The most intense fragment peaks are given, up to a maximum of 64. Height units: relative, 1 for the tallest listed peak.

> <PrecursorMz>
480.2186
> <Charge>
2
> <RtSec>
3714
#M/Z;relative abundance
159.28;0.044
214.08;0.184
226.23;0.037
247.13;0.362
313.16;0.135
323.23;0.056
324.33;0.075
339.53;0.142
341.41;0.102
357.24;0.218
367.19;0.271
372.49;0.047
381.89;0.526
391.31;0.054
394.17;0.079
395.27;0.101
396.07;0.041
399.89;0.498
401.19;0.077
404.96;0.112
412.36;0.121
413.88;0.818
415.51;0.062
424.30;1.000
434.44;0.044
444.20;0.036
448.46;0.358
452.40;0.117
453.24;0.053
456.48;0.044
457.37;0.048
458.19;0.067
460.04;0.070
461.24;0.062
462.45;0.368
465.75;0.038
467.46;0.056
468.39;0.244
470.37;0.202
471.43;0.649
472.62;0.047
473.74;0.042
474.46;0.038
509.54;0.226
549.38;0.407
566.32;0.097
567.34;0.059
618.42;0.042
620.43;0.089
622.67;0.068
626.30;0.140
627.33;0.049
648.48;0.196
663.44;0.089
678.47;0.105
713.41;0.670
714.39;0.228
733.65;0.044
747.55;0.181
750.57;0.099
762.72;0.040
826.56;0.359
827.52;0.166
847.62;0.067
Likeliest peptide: WHELM(ox)LD, 0.95
Modified residues: oxidation on M5
Backbone bonds with an ion: 4 of 6
Protein match: Acid ceramidase (ASAH1, Q13510)
Organism: Homo sapiens
Order taken from the database: W1-H2, E3-L4
Annotated peaks:
247.13: y2
394.17: y3
324.33: b2
566.32: b4
713.41: b5
357.24: b5 2+
826.56: b6
413.88: b6 2+
618.42: y5-H2O
471.43: precursor-H2O 2+
714.39: b5 M+1
827.52: b6 M+1

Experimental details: The sample was sourced from Homo sapiens. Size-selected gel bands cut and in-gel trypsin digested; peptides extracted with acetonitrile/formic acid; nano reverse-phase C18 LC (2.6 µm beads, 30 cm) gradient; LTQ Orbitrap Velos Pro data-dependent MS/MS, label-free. Experimental condition: material: neurons. Cleaved with trypsin. MS/MS on LTQ Orbitrap Velos, fragmentation by CID. Low-resolution MS/MS; allow 0.5 m/z on fragment masses.